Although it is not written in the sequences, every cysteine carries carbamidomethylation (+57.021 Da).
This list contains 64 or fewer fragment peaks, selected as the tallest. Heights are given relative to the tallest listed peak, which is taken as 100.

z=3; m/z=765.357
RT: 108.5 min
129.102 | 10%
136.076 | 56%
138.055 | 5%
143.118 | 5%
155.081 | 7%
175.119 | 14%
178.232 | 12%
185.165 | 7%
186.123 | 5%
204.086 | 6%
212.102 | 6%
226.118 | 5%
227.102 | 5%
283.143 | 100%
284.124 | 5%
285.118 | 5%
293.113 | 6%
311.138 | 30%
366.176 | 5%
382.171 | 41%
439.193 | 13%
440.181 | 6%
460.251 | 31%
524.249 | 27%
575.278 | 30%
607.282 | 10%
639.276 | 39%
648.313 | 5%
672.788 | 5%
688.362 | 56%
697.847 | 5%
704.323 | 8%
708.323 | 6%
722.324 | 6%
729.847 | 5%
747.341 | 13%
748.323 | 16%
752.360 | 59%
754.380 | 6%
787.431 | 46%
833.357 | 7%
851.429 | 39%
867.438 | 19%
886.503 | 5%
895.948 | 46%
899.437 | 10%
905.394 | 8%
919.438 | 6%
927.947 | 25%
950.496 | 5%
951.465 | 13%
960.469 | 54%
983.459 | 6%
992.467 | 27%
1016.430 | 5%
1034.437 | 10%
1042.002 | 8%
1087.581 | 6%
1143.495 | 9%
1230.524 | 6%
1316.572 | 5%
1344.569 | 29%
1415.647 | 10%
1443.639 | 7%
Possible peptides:
#1 FYEGPELVADSNVVLDTTM[Oxidation]R with a sodium ion in place of a proton (+21.982 Da); the site is not settled: 0.90
From protein: Cartilage oligomeric matrix protein (COMP, P49747); Precursor neutral mass: 2293.049 Da
Peak assignments: 136.076 is imm Y; 155.081 is int(GP); 175.119 is y1; 212.102 is y3++; 227.102 is int(PE); 283.143 is a2; 284.124 is int(EGP); 293.113 is int(YE); 311.138 is b2; 440.181 is b3; 460.251 is y4-CH4SO; 524.249 is y4; 575.278 is y5-CH4SO; 639.276 is y5; 688.362 is y6-CH4SO; 697.847 is y13-CH4SO++; 729.847 is y13++; 752.360 is y6; 787.431 is y7-CH4SO; 851.429 is y7; 867.438 is y16-CH4SO++; 886.503 is y8-CH4SO; 895.948 is y17-CH4SO++; 899.437 is y16++; 919.438 is y17-NH3++; 927.947 is y17++; 950.496 is y8; 960.469 is y18-CH4SO++; 983.459 is y18-H2O++; 992.467 is y18++; 1143.495 is b10; 1230.524 is b11; 1316.572 is a12; 1344.569 is b12; 1415.647 is a13; 1443.639 is b13

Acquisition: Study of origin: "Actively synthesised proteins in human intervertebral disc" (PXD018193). Sample from Homo sapiens. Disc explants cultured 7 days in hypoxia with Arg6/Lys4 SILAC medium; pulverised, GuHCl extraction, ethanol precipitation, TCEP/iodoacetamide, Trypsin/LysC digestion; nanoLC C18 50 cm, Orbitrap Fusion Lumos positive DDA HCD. The sample: material: annulus fibrosus; treatment: ex vivo explant culture with heavy arginine and lysine in hypoxia (1% oxygen); time: 7 days; medium: arginine- and lysine-free alpha-MEM with 10% dialysed FBS, Arg6 and Lys4. Digestion enzyme: trypsin. These are HCD spectra acquired on Orbitrap Fusion Lumos.